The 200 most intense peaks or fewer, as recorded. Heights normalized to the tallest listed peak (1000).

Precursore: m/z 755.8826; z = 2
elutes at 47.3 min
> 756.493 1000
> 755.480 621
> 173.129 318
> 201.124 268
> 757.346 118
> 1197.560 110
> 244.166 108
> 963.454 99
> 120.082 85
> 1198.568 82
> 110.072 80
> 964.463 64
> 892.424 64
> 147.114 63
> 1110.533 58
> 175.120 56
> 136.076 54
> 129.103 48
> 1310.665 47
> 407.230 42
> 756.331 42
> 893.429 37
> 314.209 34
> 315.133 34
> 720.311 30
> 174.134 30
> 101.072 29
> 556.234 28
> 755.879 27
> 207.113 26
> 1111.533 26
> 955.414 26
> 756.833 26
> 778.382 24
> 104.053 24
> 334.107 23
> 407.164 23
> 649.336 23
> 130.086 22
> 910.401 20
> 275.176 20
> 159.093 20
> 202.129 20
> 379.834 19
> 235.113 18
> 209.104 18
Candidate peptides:
1. SIISFANENQYPK, 99%
Modifications: none
Elemental formula: C68H103N17O22
Intensity explained: 45%
Cleavages seen: 10 of 12
Neutral mass: 1509.751 Da
Annotated peaks:
m/z 101.07: immonium Q
m/z 120.08: immonium F
m/z 129.10: y1-18
m/z 130.09: y1-17
m/z 136.08: immonium Y
m/z 147.11: y1
m/z 173.13: a2
m/z 174.13: a2+i
m/z 201.12: b2
m/z 202.13: b2+i
m/z 244.17: y2
m/z 314.21: b3
m/z 315.13: ANE internal
m/z 407.23: y3
m/z 649.34: y5
m/z 755.88: prec^2
m/z 778.38: y6
m/z 892.42: y7
m/z 893.43: y7+i
m/z 963.45: y8
m/z 964.46: y8+i
m/z 1110.53: y9
m/z 1111.53: y9+i
m/z 1197.56: y10
m/z 1198.57: y10+i
m/z 1310.67: y11

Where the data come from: The biological source of the sample is Saccharomyces cerevisiae. Sample details: material: mitochondria; genotype: wild type; method: Orbitrap Exploris 480, DDA positive mode. Protease: trypsin. Fragmentation type: HCD.